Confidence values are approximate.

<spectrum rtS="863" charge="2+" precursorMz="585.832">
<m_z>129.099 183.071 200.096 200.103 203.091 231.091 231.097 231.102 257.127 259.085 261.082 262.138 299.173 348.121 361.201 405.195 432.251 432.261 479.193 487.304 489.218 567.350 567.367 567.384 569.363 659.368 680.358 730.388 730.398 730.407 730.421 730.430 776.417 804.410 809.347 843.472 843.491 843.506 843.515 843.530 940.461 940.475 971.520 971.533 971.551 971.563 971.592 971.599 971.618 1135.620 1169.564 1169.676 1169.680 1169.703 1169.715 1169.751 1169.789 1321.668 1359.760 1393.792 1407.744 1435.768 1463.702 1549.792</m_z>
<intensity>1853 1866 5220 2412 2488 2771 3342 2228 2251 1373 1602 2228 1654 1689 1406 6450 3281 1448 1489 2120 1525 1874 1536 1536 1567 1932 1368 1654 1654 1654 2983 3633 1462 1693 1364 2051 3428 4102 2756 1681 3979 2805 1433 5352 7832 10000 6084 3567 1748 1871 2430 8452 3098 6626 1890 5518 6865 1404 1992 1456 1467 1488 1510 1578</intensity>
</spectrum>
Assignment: AQGALANIAVDK (prob. 99%)
PTMs: none
Formula: C50H87N15O17
Calculated monoisotopic mass: 1169.6404 Da
Protein match: HLA class II histocompatibility antigen, DR alpha chain (HLA-DRA, P01903)
Measured neutral mass: 1169.649 Da
Peaks accounted for:
- 262.14: y2
- 361.20: y3
- 432.25: y4
- 659.37: y6
- 730.41: y7
- 843.49: y8
- 971.55: y10
- 200.10: b2
- 257.13: b3
- 129.10: y1-H2O
- 183.07: b2-NH3

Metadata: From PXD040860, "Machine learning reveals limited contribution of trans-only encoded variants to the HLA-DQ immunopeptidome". The sample was taken from Homo sapiens. Sample details: run type: fraction series; strain: IHW09075; material: HLA-homozygous B lymphoblastoid cells; medium: RPMI with 15% fetal bovine serum and sodium pyruvate; extract: HLA-DQ-bound peptides (SPVL3 antibody affinity eluate); fraction: RP-HPLC fraction 19. The analysis was done without digesting the sample with a protease. Instrument used: TripleTOF 5600.